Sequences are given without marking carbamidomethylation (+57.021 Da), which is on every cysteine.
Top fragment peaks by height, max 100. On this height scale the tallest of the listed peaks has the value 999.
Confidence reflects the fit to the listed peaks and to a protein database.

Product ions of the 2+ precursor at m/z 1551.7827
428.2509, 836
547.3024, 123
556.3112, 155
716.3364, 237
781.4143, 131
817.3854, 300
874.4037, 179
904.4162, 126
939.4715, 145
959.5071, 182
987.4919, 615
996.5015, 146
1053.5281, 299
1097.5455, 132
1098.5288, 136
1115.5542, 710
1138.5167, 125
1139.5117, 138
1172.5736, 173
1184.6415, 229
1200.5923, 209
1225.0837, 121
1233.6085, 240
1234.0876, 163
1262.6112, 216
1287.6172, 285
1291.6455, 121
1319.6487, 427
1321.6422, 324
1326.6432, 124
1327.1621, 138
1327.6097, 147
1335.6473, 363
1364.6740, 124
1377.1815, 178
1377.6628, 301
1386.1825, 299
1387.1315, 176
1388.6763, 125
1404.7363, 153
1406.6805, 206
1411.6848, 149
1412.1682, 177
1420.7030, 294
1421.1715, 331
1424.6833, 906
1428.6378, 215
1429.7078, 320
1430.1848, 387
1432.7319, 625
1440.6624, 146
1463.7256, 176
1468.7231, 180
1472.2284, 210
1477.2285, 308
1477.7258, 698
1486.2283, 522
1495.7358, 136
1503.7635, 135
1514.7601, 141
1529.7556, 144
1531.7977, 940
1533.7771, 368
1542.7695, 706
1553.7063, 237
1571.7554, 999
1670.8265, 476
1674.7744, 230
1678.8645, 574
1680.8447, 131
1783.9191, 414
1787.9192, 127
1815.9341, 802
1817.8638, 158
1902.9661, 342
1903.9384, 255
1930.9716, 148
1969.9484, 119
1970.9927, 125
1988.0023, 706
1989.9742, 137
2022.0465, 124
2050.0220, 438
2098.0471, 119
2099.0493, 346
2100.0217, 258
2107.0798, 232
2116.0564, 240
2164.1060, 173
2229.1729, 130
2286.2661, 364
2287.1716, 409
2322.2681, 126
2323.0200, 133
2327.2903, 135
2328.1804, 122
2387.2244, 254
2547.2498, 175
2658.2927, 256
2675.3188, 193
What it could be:
- KLADQCTGLQGFLVFHSFGGGTGSGFTSLL (confidence 0.99)
Mods: only the fixed ones
Molecular formula: C140H212N36O42S
Precursor mass error: +7.3 ppm
Bond coverage: 23 of 29
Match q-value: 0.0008
Ion assignments: 781.41 -> y8, 939.47 -> y10, 996.50 -> y11, 1053.53 -> y12, 1200.59 -> y13, 1287.62 -> y14, 1424.68 -> y15, 1571.76 -> y16, 1670.83 -> y17, 1783.92 -> y18, 1930.97 -> y19, 1988.00 -> y20, 2116.06 -> y21, 2229.17 -> y22, 2387.22 -> y24, 2547.25 -> y25, 2675.32 -> y26, 428.25 -> b4, 556.31 -> b5, 716.34 -> b6, 817.39 -> b7, 874.40 -> b8, 987.49 -> b9, 1115.55 -> b10, 1172.57 -> b11, 1319.65 -> b12, 1432.73 -> b13, 1531.80 -> b14, 1678.86 -> b15, 1815.93 -> b16, 1902.97 -> b17, 2050.02 -> b18, 2107.08 -> b19, 2164.11 -> b20, 1233.61 -> b24++, 1335.65 -> b26++, 1386.18 -> b27++, 1429.71 -> b28++, 1486.23 -> b29++, 1406.68 -> y15-H2O, 2098.05 -> y21-H2O, 2099.05 -> y21-NH3, 2658.29 -> y26-NH3, 1387.13 -> y27-NH3++, 1097.55 -> b10-H2O, 1098.53 -> b10-NH3, 1514.76 -> b14-NH3, 1225.08 -> b24-NH3++, 1326.64 -> b26-H2O++, 1377.18 -> b27-H2O++, 1377.66 -> b27-NH3++, 1420.70 -> b28-H2O++, 1421.17 -> b28-NH3++, 1477.23 -> b29-H2O++, 1477.73 -> b29-NH3++, 959.51 -> a9, 1291.65 -> a12, 1404.74 -> a13, 2022.05 -> a18, 1542.77 -> p-H2O++

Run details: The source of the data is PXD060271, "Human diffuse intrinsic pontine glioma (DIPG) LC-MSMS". The sample originates from Homo sapiens. Sample conditions: material: cells; extract: anti-Flag immunoprecipitation. The enzyme used for digestion was trypsin. Fragment spectra were generated by HCD and measured on Q Exactive HF.